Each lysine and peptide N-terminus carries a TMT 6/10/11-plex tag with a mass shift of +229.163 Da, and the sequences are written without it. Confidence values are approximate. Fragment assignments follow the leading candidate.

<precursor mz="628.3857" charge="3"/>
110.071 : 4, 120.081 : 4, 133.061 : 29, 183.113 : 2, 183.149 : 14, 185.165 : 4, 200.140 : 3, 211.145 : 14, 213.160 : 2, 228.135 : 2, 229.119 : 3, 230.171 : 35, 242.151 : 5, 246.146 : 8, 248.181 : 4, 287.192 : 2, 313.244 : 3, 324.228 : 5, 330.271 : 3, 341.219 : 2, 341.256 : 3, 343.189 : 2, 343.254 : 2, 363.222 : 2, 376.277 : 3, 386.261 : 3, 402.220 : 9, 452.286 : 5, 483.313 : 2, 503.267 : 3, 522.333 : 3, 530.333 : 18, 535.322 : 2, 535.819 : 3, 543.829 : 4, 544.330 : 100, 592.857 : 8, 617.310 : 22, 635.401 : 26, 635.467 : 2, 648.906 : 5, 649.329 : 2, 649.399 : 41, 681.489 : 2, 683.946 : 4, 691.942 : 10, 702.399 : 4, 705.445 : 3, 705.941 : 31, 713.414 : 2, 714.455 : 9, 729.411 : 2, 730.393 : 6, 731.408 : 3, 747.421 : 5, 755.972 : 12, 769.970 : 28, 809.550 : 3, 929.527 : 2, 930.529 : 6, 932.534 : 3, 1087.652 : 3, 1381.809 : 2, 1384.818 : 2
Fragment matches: 544.330 (b6++), 649.399 (b8++), 230.171 (whole tag), 705.941 (b9++), 133.061 (y1), 769.970 (b10++), 617.310 (b4), 183.149 (internal PI-CO), 211.145 (internal PI), 402.220 (b2), 592.857 (b7++), 246.146 (y2), 730.393 (b5), 242.151 (internal LQ), 324.228 (internal PIL), 452.286 (internal PILQ), 702.399 (a5), 185.165 (internal VI-CO), 229.119 (y2-NH3), 503.267 (b3), 535.819 (b6-NH3++), 1087.652 (b6), 228.135 (y2-H2O), 213.160 (internal VI), 681.489 (internal IKPI), 341.219 (internal LQV), 535.322 (b6-H2O++), 287.192 (b1)
Sequence: GDTNIKPILQVIN (confidence 99%)
Elemental formula: C79[13C]8H149N19[15N]2O24
Mass error: +3.1 ppm
Cleavages seen: 12 of 12
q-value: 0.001
Peptide ends: one end was not made by the enzyme
Stretches of unproven order: none

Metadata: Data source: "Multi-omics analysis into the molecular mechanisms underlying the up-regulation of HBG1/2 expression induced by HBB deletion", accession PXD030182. The sample under study is from Homo sapiens. Experimental condition: strain: HUDEP2; material: cells; mixed conditions: wild type and HBB knockout. The sample was digested using trypsin. Mass spectrometer: LTQ Orbitrap. Fragmentation method: HCD.